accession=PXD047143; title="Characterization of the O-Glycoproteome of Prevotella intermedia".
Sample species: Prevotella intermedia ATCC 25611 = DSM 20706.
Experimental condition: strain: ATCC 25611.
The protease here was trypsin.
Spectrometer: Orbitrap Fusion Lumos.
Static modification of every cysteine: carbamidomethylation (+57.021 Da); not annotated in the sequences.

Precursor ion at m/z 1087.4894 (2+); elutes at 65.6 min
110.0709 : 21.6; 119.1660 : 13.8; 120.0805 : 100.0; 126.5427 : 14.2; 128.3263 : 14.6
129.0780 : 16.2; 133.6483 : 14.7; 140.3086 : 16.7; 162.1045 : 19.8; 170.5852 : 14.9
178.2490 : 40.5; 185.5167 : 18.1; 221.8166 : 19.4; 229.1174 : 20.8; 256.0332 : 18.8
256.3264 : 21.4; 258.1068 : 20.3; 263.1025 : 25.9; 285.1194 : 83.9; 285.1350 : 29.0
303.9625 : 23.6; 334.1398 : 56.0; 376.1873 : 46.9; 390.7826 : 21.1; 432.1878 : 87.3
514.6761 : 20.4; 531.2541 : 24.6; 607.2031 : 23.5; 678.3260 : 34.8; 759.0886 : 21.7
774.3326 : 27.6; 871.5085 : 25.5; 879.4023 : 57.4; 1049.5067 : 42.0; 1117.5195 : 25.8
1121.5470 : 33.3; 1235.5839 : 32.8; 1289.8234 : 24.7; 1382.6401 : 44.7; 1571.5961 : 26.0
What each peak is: y2 +HE 285.12 | y3 +F 432.19 | y4 +V 531.25 | y5 +F 678.33 | y7 +SN 879.40 | y9 +AV 1049.51 | y12 +FDA 1382.64 | b2 +LD 229.12 | b3 +F 376.19 | b7-H2O 774.33 | internal DAA 258.11 | internal DF 263.10 | internal FH 285.14 | internal DFA 334.14 | Imm-H 110.07 | Imm-F 120.08
Matches:
#1 LDFADETFDAAVSNFVFHE (0.99)
Modifications: none
Calculated monoisotopic mass: 2172.9640 Da
Precursor neutral mass: 2172.964 Da
Stretches of unproven order: L1-D2, A4-T7, F8-A10, A11-V12, S13-N14, H18-E19